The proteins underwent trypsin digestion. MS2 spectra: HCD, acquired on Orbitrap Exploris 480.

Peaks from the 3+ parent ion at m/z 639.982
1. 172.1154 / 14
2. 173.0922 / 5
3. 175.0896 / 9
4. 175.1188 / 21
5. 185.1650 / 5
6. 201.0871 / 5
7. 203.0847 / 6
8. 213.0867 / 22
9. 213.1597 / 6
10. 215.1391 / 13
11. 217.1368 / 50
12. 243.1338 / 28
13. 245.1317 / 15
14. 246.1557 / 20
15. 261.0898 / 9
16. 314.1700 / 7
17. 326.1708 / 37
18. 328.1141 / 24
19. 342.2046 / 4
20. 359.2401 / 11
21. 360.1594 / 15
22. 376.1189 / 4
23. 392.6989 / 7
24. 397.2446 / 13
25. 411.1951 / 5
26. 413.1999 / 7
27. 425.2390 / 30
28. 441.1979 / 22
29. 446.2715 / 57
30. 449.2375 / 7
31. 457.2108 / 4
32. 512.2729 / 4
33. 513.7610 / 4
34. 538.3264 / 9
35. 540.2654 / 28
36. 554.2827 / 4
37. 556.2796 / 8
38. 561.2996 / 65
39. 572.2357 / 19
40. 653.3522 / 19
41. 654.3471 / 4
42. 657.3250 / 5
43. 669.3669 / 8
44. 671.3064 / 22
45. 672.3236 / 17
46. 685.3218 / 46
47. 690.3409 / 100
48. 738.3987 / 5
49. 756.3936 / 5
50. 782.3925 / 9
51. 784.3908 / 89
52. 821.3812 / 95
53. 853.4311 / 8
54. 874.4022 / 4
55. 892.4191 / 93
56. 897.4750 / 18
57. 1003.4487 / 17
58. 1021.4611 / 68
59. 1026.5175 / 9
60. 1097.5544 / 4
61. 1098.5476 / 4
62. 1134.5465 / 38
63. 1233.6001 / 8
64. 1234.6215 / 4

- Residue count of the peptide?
  17 amino acid residues.

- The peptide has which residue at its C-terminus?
  Residue: arginine (R).

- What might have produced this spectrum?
  MIDPDLVIEAMEDSLAR
Match confidence: 99%

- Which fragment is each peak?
  173.0922 [int(EA-CO)]; 175.0896 [int(AM-CO)]; 175.1188 [y1]; 185.1650 [int(LV-CO)]; 201.0871 [int(EA)]; 203.0847 [int(AM)]; 213.0867 [int(DP)]; 213.1597 [int(LV)]; 215.1391 [int(IE-CO)]; 217.1368 [a2]; 243.1338 [int(IE)]; 245.1317 [b2]; 246.1557 [y2]; 261.0898 [int(ME)]; 314.1700 [int(IEA)]; 326.1708 [int(IDP)]; 328.1141 [int(DPD)]; 342.2046 [int(VIE)]; 359.2401 [y3]; 360.1594 [b3]; 376.1189 [int(MED)]; 411.1951 [y7++]; 425.2390 [int(PDLV)]; 441.1979 [int(IDPD)]; 446.2715 [y4]; 457.2108 [b4]; 538.3264 [int(PDLVI)]; 561.2996 [y5]; 572.2357 [b5]; 657.3250 [a6]; 685.3218 [b6]; 690.3409 [y6]; 756.3936 [a7]; 784.3908 [b7]; 821.3812 [y7]; 874.4022 [y8-H2O]; 892.4191 [y8]; 897.4750 [b8]; 1003.4487 [y9-H2O]; 1021.4611 [y9]; 1026.5175 [b9]; 1097.5544 [b10]; 1134.5465 [y10]

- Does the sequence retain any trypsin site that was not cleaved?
  No.

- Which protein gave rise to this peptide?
  Transcription termination/antitermination protein NusA (nusA, A1B585), residues 23 to 39.